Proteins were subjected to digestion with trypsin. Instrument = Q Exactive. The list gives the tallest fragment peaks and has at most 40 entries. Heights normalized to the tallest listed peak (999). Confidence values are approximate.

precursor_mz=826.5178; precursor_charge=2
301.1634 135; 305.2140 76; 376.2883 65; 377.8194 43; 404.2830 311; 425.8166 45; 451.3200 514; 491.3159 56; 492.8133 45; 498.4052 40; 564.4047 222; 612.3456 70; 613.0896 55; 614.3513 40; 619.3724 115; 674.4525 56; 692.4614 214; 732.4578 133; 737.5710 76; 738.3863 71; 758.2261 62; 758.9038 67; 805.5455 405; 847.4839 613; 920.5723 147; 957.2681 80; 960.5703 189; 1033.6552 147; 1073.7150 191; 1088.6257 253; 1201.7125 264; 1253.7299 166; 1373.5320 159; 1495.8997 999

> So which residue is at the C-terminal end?
K = lysine.

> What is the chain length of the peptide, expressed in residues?
Residues: 9.

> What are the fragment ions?
451.3200,y1
564.4047,y2
692.4614,y3
805.5455,y4
920.5723,y5
1033.6552,y6
404.2830,b1
491.3159,b2
619.3724,b3
732.4578,b4
847.4839,b5
960.5703,b6
1088.6257,b7
1201.7125,b8
674.4525,y3-H2O
376.2883,a1
305.2140,intact tag

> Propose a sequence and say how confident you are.
(+304.21)-VSQLDIQIK(+304.21) [99%]

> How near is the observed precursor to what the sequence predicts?
Using the theoretical m/z of 826.5156, one obtains an error of +2.7 ppm.

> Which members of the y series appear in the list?
y1, y2, y3, y4, y5 and y6.

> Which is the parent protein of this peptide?
Early endosome antigen 1 (EEA1, Q15075), residues 637 to 645.

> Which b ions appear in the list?
b1, b2, b3, b4, b5, b6, b7 and b8.